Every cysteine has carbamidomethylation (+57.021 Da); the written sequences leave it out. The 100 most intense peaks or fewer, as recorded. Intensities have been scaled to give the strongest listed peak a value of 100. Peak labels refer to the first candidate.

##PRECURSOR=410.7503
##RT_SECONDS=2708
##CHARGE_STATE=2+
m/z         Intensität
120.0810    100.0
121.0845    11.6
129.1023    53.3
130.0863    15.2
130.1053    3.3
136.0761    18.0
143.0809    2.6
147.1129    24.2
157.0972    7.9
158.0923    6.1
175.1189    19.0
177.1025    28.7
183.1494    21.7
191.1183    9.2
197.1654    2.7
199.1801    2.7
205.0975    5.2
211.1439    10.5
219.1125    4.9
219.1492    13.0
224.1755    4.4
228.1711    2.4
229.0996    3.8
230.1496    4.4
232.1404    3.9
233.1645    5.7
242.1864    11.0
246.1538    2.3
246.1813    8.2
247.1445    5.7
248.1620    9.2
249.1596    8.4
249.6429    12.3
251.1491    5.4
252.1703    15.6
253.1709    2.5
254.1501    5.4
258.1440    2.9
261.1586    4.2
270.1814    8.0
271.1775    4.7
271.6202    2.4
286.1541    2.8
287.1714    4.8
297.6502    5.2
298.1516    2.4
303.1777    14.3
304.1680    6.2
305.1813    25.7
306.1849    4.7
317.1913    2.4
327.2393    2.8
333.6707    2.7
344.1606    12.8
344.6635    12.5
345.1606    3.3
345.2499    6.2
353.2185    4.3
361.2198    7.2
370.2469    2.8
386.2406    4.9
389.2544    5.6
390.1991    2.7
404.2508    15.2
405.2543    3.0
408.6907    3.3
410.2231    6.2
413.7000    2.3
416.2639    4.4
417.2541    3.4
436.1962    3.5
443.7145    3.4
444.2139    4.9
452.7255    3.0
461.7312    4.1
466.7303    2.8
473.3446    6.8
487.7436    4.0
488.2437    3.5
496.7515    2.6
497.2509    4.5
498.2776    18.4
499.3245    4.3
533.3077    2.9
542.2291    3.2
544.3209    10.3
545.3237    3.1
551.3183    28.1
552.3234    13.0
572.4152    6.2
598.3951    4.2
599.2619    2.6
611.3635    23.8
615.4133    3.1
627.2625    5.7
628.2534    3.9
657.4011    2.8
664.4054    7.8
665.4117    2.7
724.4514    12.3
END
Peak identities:
- y1, 147.1129
- y2, 248.1620
- y3, 305.1813
- y4, 404.2508
- y5, 551.3183
- y6, 664.4054
- b1, 157.0972
- b2, 270.1814
- b3, 417.2541
- b5²⁺, 287.1714
- y1-NH3, 130.0863
- y2-H2O, 230.1496
- y4-H2O, 386.2406
- y5-H2O, 533.3077
- b2-H2O, 252.1703
- a1, 129.1023
- a2, 242.1864
- a3, 389.2544
- internal-FV-CO, 219.1492
- internal-IF-CO, 233.1645
- internal-FV, 247.1445
- internal-VGT, 258.1440
- internal-IF, 261.1586
- internal-FVG, 304.1680
- immonium F, 120.0810
- immonium F 13C, 121.0845
- a1 13C, 130.1053
- b2-H2O 13C, 253.1709
- y3 13C, 306.1849
- y4 13C, 405.2543
- y5 13C, 552.3234
- y6 13C, 665.4117
What it could be:
1. [Formyl]-KIFVGTK [85%]
PTMs: formylation on the N-terminus
Chemical formula: C39H65N9O10
Calculated monoisotopic mass: 819.4854 Da
Intensity explained: 49%
Organism: Mus musculus

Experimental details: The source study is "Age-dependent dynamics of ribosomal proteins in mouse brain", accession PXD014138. The sample derives from Mus musculus. The sample was digested using trypsin. The instrument was Orbitrap Fusion.